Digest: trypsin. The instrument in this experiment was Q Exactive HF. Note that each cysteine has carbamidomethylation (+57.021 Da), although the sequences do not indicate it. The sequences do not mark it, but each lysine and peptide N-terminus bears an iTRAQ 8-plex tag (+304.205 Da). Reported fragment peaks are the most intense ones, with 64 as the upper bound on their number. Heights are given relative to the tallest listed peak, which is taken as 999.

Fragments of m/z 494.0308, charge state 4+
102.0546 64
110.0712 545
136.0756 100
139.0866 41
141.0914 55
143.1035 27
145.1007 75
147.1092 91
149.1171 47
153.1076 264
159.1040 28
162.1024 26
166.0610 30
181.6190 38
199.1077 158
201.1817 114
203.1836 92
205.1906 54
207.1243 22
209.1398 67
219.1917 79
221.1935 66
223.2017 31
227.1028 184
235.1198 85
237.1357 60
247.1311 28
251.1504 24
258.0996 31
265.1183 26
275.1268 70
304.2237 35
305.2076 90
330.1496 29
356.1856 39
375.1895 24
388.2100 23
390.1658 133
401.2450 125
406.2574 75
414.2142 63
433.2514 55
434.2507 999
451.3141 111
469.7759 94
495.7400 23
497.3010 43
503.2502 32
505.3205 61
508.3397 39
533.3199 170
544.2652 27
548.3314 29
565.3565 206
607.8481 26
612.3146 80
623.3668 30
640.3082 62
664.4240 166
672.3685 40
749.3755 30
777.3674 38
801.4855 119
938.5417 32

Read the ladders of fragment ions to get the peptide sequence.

Given a precursor m/z of 494.0308 and a charge of 4+, the neutral mass equals 1972.094 Da.

Starting from water plus a proton (19.018), the y series reads from the C-terminus:
y1 451.3141: +432.2963 = K(+304.21)
y2 565.3565: +114.0424 = N
y3 664.4240: +99.0675 = V
y4 801.4855: +137.0615 = H
y5 938.5417: +137.0562 = H
From the last y ion to the intact peptide (MH+): 1034.56 = a gap, not read here

b ladder, read from the N-terminal end, beginning with a proton (1.007):
b1 434.2507: +433.2434 = E with the terminal +304.21
b2 533.3199: +99.0692 = V

Given the precursor mass, the b ion at 533.3199 and the y ion at 938.5417 break bonds that are 502.25 apart: a gap, not read here

So far the sequence reads EV<502.25>HHVNK, with masses in place of the unread parts.

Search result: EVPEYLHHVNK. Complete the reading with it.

- PEYL: calculated 502.243, observed 502.25
The whole peptide comes to 1972.099 Da, against 1972.094 measured.

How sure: 99%
Annotation:
451.3141 → y1
565.3565 → y2
664.4240 → y3
801.4855 → y4
401.2450 → y4^2
938.5417 → y5
469.7759 → y5^2
607.8481 → y7^2
672.3685 → y8^2
434.2507 → b1
533.3199 → b2
548.3314 → y2-NH3
406.2574 → a1
505.3205 → a2
199.1077 → internal PE-CO
227.1028 → internal PE
251.1504 → internal LH
390.1658 → internal PEY
503.2502 → internal PEYL
640.3082 → internal PEYLH
777.3674 → internal PEYLHH
102.0546 → immonium E
110.0712 → immonium H
136.0756 → immonium Y